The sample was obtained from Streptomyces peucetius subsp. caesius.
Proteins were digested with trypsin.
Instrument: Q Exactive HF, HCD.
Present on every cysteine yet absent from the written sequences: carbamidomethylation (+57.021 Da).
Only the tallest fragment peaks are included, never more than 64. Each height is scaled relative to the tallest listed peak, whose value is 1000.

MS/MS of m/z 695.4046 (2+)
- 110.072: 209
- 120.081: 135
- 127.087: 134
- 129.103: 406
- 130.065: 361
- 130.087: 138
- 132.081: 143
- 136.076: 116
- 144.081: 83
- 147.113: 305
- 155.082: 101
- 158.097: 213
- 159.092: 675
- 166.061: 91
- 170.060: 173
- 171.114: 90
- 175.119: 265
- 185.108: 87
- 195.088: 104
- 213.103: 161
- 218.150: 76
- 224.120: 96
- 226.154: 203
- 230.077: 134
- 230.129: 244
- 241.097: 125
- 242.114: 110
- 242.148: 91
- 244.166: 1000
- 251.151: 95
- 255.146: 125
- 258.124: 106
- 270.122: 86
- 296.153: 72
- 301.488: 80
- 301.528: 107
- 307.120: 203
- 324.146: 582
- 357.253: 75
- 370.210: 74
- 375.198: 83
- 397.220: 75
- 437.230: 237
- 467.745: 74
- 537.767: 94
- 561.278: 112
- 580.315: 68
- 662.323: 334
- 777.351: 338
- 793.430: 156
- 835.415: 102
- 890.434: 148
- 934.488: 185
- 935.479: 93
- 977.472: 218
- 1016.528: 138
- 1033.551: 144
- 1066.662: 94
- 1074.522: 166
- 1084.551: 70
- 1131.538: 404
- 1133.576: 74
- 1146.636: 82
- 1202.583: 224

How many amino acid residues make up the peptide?
The peptide has 12 residues.

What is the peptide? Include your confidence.
WHLQVGNVVIPK - high

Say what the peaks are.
{"imm. H": 110.072, "y1-H2O": 129.103, "y1-NH3": 130.087, "y1": 147.113, "imm. W": 159.092, "y2-H2O": 226.154, "y2": 244.166, "a2": 296.153, "b2": 324.146, "y3": 357.253, "internal VGNV": 370.210, "b3": 437.230, "b8++": 467.745, "b7": 835.415, "b8": 934.488, "b9-NH3": 1016.528, "b9": 1033.551, "y10": 1066.662, "b10": 1146.636}

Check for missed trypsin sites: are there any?
None were missed.

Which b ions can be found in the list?
b2, b3, b7, b8, b9 and b10.

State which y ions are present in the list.
y1, y2, y3 and y10.

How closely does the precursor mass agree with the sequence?
The expected m/z is 695.4037, making the error +1.3 ppm.